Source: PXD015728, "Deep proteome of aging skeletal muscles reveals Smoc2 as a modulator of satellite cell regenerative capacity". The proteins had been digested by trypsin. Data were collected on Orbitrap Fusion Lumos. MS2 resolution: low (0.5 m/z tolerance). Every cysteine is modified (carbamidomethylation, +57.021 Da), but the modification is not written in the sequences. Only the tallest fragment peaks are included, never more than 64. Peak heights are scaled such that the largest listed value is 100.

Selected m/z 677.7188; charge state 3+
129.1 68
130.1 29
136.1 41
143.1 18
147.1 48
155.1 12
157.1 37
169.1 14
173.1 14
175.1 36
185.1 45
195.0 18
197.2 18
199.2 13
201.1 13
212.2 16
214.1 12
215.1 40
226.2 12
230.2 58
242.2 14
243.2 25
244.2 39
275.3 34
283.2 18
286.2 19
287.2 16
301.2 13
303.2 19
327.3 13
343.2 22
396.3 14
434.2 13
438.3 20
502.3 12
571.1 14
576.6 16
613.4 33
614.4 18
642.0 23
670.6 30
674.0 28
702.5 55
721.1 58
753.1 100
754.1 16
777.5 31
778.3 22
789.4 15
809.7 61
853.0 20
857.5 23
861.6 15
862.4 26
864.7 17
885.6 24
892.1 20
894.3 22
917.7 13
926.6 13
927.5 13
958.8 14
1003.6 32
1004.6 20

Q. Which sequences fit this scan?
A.
- LATQLTGPVM(+15.99)PVRNVYKK | confident, 99%

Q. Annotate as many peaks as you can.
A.
129.1: y1-18
136.1: immonium Y
147.1: y1
157.1: a2
185.1: b2
275.3: y2
286.2: b3
396.3: b4-18
438.3: y3
502.3: y8(2+) or y13(3+)
674.0: y11(2+)
702.5: y12(2+)
753.1: y13(2+)
809.7: y14(2+)
1003.6: y8
1004.6: y8 iso1

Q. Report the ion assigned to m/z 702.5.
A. Peak m/z 702.5 -> y12(2+): the last 12 residues (GPVMPVRNVYKK), charge 2+.

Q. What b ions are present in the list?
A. b2 and b3.

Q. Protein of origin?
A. Large ribosomal subunit protein eL13 (RPL13, P26373), residues 146 to 163.